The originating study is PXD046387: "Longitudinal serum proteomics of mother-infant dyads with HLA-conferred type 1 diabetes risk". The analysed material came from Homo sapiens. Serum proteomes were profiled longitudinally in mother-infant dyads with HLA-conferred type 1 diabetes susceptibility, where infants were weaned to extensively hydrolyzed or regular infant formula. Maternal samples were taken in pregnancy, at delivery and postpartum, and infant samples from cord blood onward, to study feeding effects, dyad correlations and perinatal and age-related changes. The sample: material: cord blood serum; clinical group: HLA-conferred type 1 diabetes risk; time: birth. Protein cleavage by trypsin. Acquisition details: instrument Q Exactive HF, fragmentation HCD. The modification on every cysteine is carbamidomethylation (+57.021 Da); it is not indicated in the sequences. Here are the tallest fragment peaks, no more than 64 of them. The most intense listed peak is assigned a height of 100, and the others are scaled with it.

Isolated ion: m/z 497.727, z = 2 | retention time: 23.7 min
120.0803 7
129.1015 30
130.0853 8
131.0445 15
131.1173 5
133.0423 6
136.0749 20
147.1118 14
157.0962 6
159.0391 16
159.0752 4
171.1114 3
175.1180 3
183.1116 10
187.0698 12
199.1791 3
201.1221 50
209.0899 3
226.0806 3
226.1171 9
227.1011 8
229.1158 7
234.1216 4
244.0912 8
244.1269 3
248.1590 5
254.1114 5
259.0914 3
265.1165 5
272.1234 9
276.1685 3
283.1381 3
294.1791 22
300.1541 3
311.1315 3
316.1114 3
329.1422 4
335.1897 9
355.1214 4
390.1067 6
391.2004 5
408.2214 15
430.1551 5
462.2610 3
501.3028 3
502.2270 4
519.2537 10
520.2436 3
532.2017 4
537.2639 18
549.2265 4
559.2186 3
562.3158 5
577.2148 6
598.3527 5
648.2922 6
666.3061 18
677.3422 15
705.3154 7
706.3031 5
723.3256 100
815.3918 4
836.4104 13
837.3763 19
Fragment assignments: y1 +K 147.1118, y2 +F 294.1791, y3 +N 408.2214, y4 +E 537.2639, y5 +E 666.3061, y6 +G 723.3256, y7 +L 836.4104, b1 +[Carbamyl]-D 159.0391, b2 +L 272.1234, b3 +G 329.1422, y1-H2O 129.1015, y1-NH3 130.0853, y2-H2O 276.1685, y4-H2O 519.2537, y5-H2O 648.2922, y6-H2O 705.3154, y6-NH3 706.3031, b2-H2O 254.1114, b3-H2O 311.1315, a1 131.0445, a2 244.1269, internal GE-CO 159.0752, internal LG 171.1114, internal GE 187.0698, internal EN-H2O 226.0806, internal EN 244.0912, internal EE 259.0914, internal LGE 300.1541, internal GEE 316.1114, internal GEEN 430.1551, F immonium 120.0803
Ranked matches:
1. [Carbamyl]-DLGEENFK | strong
PTMs: carbamylation on the N-terminus
Protein's organism: Homo sapiens
Observed mass: 993.439 Da